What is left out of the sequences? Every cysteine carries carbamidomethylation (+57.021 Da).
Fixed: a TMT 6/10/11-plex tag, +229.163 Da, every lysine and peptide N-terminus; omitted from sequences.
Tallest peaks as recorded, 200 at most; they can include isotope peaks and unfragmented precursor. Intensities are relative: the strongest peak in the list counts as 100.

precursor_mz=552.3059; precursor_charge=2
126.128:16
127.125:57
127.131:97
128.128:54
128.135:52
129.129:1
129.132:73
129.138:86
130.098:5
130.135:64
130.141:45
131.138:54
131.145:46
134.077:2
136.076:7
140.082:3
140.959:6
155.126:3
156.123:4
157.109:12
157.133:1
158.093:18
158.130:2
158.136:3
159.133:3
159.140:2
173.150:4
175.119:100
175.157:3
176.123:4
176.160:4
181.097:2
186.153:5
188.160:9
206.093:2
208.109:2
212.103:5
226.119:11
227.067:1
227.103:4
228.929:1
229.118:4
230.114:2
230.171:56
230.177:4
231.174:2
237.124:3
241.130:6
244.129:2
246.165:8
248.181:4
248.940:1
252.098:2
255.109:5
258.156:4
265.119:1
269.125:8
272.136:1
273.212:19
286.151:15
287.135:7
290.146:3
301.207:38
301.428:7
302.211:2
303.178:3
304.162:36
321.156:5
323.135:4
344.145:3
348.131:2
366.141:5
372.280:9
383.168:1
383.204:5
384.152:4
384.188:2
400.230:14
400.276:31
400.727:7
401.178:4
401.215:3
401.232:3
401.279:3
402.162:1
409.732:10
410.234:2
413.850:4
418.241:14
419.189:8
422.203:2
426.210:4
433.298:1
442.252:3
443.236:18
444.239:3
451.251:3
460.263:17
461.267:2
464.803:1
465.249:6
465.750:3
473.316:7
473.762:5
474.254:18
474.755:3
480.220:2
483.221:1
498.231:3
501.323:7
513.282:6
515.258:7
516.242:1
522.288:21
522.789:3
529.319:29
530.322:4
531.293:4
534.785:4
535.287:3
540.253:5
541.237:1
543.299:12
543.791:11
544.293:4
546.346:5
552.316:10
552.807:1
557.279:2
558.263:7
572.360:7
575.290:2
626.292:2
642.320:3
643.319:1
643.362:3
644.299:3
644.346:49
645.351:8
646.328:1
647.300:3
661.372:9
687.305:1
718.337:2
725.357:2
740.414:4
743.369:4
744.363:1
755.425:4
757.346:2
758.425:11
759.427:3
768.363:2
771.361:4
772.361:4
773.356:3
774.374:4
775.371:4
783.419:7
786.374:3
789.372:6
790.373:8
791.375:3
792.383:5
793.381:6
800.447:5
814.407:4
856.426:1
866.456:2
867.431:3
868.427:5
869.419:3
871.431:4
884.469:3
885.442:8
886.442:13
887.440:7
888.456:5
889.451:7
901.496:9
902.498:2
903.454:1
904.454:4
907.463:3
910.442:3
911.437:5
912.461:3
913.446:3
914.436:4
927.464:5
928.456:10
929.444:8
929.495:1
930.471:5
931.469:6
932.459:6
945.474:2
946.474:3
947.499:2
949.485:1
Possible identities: {"AVEDRER": 0.98}
Mods: only the fixed ones
Calculated mass: 1102.5934 Da
Bond coverage: 6 of 6
Protein match: Myosin-14 (Myh14, Q6URW6)
Neutral mass: 1102.597 Da
Residues whose order the peaks leave open: none
What each peak is: [(175.12, "y1"), (304.16, "y2"), (460.26, "y3"), (575.29, "y4"), (301.21, "b1"), (400.28, "b2"), (529.32, "b3"), (644.35, "b4"), (800.45, "b5"), (400.73, "b5(2+)"), (929.50, "b6"), (465.25, "b6(2+)"), (157.11, "y1-18"), (158.09, "y1-17"), (286.15, "y2-18"), (287.14, "y2-17"), (442.25, "y3-18"), (443.24, "y3-17"), (557.28, "y4-18"), (558.26, "y4-17"), (687.31, "y5-17"), (786.37, "y6-17"), (783.42, "b5-17"), (912.46, "b6-17"), (273.21, "a1"), (372.28, "a2"), (501.32, "a3"), (901.50, "a6"), (543.30, "parent-18(2+)"), (543.79, "parent-17(2+)"), (229.12, "internal VE"), (272.14, "internal DR"), (344.15, "internal VED"), (383.17, "internal EDR-18"), (401.18, "internal EDR"), (230.17, "tag ion"), (126.13, "reporter"), (127.13, "reporter"), (127.13, "reporter"), (128.13, "reporter"), (128.14, "reporter"), (129.13, "reporter"), (129.13, "reporter"), (129.14, "reporter"), (130.14, "reporter"), (130.14, "reporter"), (131.14, "reporter"), (131.15, "reporter"), (176.12, "y1 iso1"), (231.17, "tag ion iso1"), (302.21, "b1 iso1"), (401.23, "b5(2+) iso1"), (444.24, "y3-17 iso1"), (461.27, "y3 iso1"), (465.75, "b6(2+) iso1"), (530.32, "b3 iso1"), (544.29, "parent-17(2+) iso1"), (645.35, "b4 iso1"), (902.50, "a6 iso1")]

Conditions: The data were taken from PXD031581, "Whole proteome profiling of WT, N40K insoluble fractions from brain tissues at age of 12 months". Taxon: Mus musculus. Recorded for this sample: run type: fraction series; material: hippocampus; time: 12 months of age; extract: RIPA-insoluble fraction (8 M urea, 2% SDS); tmt mix: wild type and N40K transgenic; fraction: 15. Digestion: trypsin. Spectra from Q Exactive HF, fragmentation method HCD.